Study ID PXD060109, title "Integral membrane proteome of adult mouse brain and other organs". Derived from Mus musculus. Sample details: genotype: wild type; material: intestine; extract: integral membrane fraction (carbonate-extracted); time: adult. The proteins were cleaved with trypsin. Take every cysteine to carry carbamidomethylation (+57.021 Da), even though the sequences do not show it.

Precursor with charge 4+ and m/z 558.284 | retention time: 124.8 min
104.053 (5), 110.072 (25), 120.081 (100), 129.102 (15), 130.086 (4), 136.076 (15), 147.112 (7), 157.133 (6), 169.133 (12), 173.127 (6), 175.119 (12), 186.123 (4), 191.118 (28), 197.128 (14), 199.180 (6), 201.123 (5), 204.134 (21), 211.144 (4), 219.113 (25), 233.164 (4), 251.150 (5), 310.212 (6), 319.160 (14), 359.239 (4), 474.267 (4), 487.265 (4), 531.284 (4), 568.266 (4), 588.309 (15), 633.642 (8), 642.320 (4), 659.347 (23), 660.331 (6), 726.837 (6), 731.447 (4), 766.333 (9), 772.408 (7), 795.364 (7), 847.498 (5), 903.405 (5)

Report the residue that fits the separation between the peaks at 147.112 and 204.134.
Here the gap is 57.022, a match for glycine (G) with its residue mass of 57.021.

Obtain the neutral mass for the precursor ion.
2229.107 Da; that is (m/z − 1.00728) times 4.

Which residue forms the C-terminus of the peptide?
Lysine, K.

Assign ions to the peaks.
| m/z | ion |
|---|---|
| 147.112 | y1 |
| 204.134 | y2 |
| 319.160 | y3 |
| 766.333 | y7 |
| 903.405 | y8 |
| 726.837 | y13++ |
| 795.364 | y14++ |
| 568.266 | y15+++ |
| 633.642 | y17+++ |
| 219.113 | b2 |
| 129.102 | y1-H2O |
| 130.086 | y1-NH3 |
| 186.123 | y2-H2O |
| 191.118 | a2 |
| 169.133 | internal-PV-CO |
| 173.127 | internal-SI-CO |
| 197.128 | internal-PV |
| 201.123 | internal-SI |
| 211.144 | internal-LP |
| 251.150 | internal-LH |
| 310.212 | internal-LPV |
| 104.053 | Imm-M |
| 110.072 | Imm-H |
| 120.081 | Imm-F |

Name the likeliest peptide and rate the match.
1) FALPVLHGFITMHSCSIN[+0.9840]GK (99%)